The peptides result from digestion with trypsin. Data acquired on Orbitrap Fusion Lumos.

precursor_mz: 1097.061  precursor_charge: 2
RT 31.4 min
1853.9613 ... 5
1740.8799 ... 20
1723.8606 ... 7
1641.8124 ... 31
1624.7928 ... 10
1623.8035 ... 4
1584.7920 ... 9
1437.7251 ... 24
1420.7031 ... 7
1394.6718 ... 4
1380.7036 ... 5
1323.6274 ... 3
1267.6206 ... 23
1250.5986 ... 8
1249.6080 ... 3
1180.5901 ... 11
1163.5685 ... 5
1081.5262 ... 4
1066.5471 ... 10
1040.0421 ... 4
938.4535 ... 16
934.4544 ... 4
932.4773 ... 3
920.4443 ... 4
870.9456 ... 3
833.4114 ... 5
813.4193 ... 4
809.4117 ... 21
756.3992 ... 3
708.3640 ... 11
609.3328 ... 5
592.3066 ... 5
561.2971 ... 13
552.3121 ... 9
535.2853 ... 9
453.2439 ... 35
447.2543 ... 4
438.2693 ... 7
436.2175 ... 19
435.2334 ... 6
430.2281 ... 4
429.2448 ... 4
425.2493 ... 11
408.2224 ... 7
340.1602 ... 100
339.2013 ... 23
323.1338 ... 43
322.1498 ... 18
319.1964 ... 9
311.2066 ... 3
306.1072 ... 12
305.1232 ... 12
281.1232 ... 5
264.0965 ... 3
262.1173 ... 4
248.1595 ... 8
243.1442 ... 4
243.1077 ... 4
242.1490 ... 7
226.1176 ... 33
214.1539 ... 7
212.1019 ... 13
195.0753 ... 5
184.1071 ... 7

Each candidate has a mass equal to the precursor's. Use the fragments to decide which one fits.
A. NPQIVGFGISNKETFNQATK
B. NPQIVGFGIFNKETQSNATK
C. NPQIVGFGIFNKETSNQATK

The answer is NPQIVGFGISNKETFNQATK, option A.

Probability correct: 0.99
Fragment annotation: {"184.1071": "a2", "195.0753": "b2-NH3", "212.1019": "b2", "214.1539": "internal-QI-CO", "226.1176": "internal-PQ", "242.1490": "internal-QI", "243.1077": "internal-NQ", "243.1442": "internal-NK", "248.1595": "y2", "262.1173": "internal-FN", "319.1964": "y3", "322.1498": "b3-H2O", "323.1338": "b3-NH3", "339.2013": "internal-PQI", "340.1602": "b3", "425.2493": "a4", "429.2448": "y4-H2O", "430.2281": "y4-NH3", "435.2334": "b4-H2O", "436.2175": "b4-NH3", "438.2693": "internal-PQIV", "447.2543": "y4", "453.2439": "b4", "535.2853": "b5-NH3", "552.3121": "b5", "561.2971": "y5", "592.3066": "b6-NH3", "609.3328": "b6", "708.3640": "y6", "756.3992": "b7", "809.4117": "y7", "813.4193": "b8", "870.9456": "y16++", "920.4443": "y8-H2O", "938.4535": "y8", "1040.0421": "y19++", "1066.5471": "y9", "1163.5685": "y10-NH3", "1180.5901": "y10", "1249.6080": "y11-H2O", "1250.5986": "y11-NH3", "1267.6206": "y11", "1380.7036": "y12", "1420.7031": "y13-NH3", "1437.7251": "y13", "1584.7920": "y14", "1623.8035": "y15-H2O", "1624.7928": "y15-NH3", "1641.8124": "y15", "1723.8606": "y16-NH3", "1740.8799": "y16", "1853.9613": "y17"}